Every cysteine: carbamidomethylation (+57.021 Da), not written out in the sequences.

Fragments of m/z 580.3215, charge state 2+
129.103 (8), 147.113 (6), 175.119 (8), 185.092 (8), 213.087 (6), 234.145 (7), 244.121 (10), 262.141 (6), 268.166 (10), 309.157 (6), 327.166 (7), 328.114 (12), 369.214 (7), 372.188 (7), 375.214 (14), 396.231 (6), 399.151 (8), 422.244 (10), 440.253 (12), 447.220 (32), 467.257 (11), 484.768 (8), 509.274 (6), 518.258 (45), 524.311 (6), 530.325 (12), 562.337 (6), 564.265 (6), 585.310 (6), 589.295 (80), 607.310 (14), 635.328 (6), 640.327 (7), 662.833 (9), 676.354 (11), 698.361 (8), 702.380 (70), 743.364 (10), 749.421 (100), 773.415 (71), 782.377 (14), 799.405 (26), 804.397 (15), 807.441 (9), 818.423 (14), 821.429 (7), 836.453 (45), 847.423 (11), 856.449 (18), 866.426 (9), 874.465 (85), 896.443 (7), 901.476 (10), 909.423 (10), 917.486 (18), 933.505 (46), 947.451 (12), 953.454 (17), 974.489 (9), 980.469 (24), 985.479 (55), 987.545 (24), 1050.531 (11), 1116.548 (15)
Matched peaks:
129.103,y1-18
147.113,y1
262.141,y2
268.166,b3-18
369.214,b4-18
372.188,y3-18
440.253,b5-18
447.220,y4
518.258,y5
589.295,y6
702.380,y7
773.415,y8
856.449,y9-18
874.465,y9
987.545,y10
Sequence: ATLTAIAAGQDK
Chance of being right: 99%
PTMs: none
Molecular formula: C49H86N14O18
Precursor error: +3.4 ppm
Matched intensity: 40%
Cleavages seen: 9 of 11
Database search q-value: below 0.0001
Organism: Toxoplasma gondii
Neutral mass: 1158.628 Da
Residues whose order the peaks leave open: A1-T2, G9-Q10

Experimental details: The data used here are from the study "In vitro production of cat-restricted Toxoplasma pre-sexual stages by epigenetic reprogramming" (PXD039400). The study's record names Homo sapiens and Toxoplasma gondii RH. Sample details: strain: RH AP2XII-1 mAID / AP2XI-2 mAID; material: infected human foreskin fibroblast cells; genotype: AP2XII-1 and AP2XI-2 conditional double knockdown (auxin-inducible degron); treatment: indole-3-acetic acid (AP2 depletion); time: 48 h; medium: DMEM with 10% fetal bovine serum. Protein cleavage by trypsin. The instrument was Q Exactive HF.